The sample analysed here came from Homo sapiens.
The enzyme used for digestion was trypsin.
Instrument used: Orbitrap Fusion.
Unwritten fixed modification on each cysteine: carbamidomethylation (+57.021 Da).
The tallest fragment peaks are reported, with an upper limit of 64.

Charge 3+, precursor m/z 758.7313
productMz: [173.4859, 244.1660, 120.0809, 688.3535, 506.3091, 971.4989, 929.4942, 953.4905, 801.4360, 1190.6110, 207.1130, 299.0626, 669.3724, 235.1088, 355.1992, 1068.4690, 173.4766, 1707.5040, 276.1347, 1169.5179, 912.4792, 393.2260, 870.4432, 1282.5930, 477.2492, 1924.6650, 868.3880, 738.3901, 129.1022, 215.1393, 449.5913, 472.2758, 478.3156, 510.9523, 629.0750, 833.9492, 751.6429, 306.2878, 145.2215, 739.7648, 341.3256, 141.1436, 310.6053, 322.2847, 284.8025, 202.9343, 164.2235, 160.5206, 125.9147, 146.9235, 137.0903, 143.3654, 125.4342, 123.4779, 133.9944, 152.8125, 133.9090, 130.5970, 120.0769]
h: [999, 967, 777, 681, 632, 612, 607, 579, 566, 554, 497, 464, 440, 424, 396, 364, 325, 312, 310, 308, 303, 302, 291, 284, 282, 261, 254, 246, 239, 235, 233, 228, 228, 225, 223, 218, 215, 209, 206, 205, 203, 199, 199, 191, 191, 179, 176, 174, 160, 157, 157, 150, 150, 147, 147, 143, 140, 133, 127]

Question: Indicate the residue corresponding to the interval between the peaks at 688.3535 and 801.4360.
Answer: The residue mass of leucine or isoleucine (L/I) is 113.0841, which matches the gap of 113.0825.

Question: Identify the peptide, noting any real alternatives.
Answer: AALHLYSNTLNFQISEVEPK
Posterior probability: 99%
Lower-ranked matches: -

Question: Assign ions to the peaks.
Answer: imm. F 120.0809 | y1-18 129.1022 | int. TL 215.1393 | y2 244.1660 | int. FQ 276.1347 | y3-18 355.1992 | b4 393.2260 | y4 472.2758 | b9-18^2 477.2492 | a5 478.3156 | b5 506.3091 | b6 669.3724 | y6 688.3535 | b7-18 738.3901 | y7 801.4360 | b8 870.4432 | y8-17 912.4792 | y8 929.4942 | b9-18 953.4905 | b9 971.4989 | y10 1190.6110